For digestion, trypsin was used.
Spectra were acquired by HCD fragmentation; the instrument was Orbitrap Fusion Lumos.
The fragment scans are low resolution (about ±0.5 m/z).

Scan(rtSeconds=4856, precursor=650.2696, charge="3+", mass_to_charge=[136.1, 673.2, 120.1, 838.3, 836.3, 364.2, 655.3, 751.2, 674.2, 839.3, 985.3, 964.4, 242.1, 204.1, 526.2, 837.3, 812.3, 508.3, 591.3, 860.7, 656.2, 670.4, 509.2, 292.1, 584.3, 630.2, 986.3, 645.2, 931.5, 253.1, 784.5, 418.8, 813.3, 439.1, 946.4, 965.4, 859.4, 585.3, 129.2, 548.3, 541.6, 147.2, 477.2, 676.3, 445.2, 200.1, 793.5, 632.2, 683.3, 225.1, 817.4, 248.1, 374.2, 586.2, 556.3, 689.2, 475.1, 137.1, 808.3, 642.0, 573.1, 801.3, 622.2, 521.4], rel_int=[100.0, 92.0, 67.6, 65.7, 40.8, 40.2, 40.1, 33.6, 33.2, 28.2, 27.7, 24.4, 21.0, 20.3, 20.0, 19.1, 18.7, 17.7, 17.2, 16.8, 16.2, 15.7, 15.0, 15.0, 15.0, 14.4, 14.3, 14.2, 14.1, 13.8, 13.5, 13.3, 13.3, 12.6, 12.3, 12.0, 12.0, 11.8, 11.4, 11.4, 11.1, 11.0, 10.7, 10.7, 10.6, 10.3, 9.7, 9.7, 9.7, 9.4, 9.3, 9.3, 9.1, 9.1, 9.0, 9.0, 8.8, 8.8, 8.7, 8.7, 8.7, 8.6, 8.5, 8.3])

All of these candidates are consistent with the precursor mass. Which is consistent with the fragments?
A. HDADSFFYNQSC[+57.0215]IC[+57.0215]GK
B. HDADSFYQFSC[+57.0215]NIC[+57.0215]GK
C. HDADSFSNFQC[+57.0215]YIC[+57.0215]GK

Choice B (HDADSFYQFSC[+57.0215]NIC[+57.0215]GK).

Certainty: 99%
What each peak is:
imm. F: 120.1
imm. Y: 136.1
y1: 147.2
y2: 204.1
a2: 225.1
b2: 253.1
y3: 364.2
b7^2: 418.8
b4: 439.1
y4: 477.2
b5: 526.2
b9^2: 556.3
y5: 591.3
a6: 645.2
b6-H2O: 655.3
b6-H2O M+1: 656.2
b6: 673.2
b6 M+1: 674.2
y6: 751.2
b13-H2O^2: 784.5
b13^2: 793.5
a7: 808.3
b7: 836.3
b7 M+1: 837.3
y7: 838.3
y7 M+1: 839.3
b8-H2O: 946.4
b8: 964.4
b8 M+1: 965.4
y8: 985.3
y8 M+1: 986.3